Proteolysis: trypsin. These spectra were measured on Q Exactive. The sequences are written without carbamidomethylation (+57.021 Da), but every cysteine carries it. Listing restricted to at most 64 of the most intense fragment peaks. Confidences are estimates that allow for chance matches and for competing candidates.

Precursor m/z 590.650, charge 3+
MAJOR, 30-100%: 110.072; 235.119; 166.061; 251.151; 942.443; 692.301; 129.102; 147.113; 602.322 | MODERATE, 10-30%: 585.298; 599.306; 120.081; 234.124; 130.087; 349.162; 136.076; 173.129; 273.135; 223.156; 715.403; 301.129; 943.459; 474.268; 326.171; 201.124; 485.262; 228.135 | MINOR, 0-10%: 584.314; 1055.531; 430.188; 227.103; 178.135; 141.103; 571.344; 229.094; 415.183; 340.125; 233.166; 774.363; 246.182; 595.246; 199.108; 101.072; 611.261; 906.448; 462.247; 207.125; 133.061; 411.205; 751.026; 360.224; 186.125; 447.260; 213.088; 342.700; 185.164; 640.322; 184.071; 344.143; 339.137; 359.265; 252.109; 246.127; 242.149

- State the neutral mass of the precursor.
  Neutral mass: 1768.928 Da; formula: (m/z − 1.00728) × 3.

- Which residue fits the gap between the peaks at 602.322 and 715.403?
  The peaks are 113.081 apart, matching leucine or isoleucine (L/I) with residue mass 113.084.

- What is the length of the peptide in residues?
  15 amino acid residues.

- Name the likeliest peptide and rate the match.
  {"IHPHNIDDLIQNNVK": "very strong"}

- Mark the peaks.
  immonium H 110.072, int(HP) 235.119, b(2) 251.151, b(8) 942.443, int(PHNIDD) 692.301, y(1)-H2O 129.102, y(1) 147.113, y(5) 602.322, y(5)-NH3 585.298, b(5) 599.306, y(1)-NH3 130.087, int(PHN) 349.162, a(2) 223.156, y(6) 715.403, y(4) 474.268, b(4) 485.262, int(NI) 228.135, b(9) 1055.531, int(NN) 229.094, y(2) 246.182, immonium Q 101.072, int(PHNI) 462.247, int(HP-CO) 207.125, y(3) 360.224, b(11)-NH3 2+ 640.322, int(IDD) 344.143, int(HN) 252.109, int(IQ) 242.149

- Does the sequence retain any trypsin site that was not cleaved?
  None were missed.

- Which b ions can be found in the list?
  b2, b4, b5, b8 and b9.

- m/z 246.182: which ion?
  mz=246.182; ion=y(2); description=the last 2 residues (VK), charge 1+

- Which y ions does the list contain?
  y1, y2, y3, y4, y5 and y6.